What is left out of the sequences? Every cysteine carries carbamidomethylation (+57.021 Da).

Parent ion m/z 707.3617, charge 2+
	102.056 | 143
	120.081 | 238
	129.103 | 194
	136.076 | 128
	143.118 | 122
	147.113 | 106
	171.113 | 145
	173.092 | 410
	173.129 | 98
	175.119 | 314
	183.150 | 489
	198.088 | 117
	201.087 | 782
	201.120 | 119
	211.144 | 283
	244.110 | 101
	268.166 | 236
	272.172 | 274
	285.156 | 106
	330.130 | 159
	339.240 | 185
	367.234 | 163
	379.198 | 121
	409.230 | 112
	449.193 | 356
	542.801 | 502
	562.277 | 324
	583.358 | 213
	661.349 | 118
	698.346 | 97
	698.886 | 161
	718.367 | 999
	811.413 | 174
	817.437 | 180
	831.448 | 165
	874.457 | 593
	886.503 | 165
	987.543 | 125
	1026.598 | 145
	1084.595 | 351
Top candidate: AEEPLGVGVIGCGR
Posterior probability: 0.99
Formula: C59H100N18O20S | Error: +0.5 ppm | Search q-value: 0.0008 | Protein match: Inositol 2-dehydrogenase (Esi_0249_0030, D7FTB5) | Location: 47-60 | Protein's organism: Ectocarpus siliculosus | Precursor neutral mass: 1412.709 Da | Cleavage: one end was not made by the enzyme | Residues the ladder does not order: A1-E2, G11-G13
Fragment matches: immonium E at 102.06, internal LG-CO at 143.12, internal LG at 171.11, a2 at 173.09, y1 at 175.12, internal PL-CO at 183.15, b2 at 201.09, internal PL at 211.14, internal PLG at 268.17, b3 at 330.13, internal PLGV at 367.23, y4 at 449.19, y11^2 at 542.80, y5 at 562.28, y6 at 661.35, y7 at 718.37, y8 at 817.44, y9 at 874.46, y10 at 987.54, y11 at 1084.60

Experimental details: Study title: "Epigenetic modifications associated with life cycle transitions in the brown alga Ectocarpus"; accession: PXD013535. Sampled organism(s): Ectocarpus siliculosus. Recorded for this sample: strain: Ec32; material: histones from isolated nuclei; extract: acid-extracted histones, SDS-PAGE gel band, protease digest. The digest was prepared with trypsin. Mass spectrometer Q Exactive HF-X, fragmentation HCD.